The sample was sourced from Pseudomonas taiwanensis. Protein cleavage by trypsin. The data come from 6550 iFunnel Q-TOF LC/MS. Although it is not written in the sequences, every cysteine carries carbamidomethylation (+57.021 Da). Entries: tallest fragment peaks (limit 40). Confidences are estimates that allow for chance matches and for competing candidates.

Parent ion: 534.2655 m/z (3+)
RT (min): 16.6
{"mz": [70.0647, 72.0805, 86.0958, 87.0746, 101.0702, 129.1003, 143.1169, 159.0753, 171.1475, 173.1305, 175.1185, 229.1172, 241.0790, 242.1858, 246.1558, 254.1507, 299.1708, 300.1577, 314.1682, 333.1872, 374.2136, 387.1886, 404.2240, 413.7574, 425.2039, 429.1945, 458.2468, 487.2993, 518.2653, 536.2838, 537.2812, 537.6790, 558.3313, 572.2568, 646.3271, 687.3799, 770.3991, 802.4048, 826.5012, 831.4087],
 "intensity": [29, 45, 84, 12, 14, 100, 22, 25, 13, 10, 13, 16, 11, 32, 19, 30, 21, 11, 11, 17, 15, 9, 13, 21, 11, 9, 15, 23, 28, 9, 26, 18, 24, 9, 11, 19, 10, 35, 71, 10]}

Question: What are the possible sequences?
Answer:
#1 EELAEVVGQQNASAR	99%

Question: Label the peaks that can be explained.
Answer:
  72.08 Imm-V
  86.10 Imm-L/I
  101.07 Imm-Q
  175.12 y1
  241.08 b2-H2O
  246.16 y2
  300.16 internal AEV
  314.17 internal ELA
  333.19 y3
  404.22 y4
  425.20 b4-H2O
  518.27 y5
  572.26 b5
  646.33 y6
  770.40 b7
  831.41 y8

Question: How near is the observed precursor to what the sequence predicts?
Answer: The calculated m/z is 534.2690, so the error is -6.6 ppm.

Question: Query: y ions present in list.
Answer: y1, y2, y3, y4, y5, y6 and y8.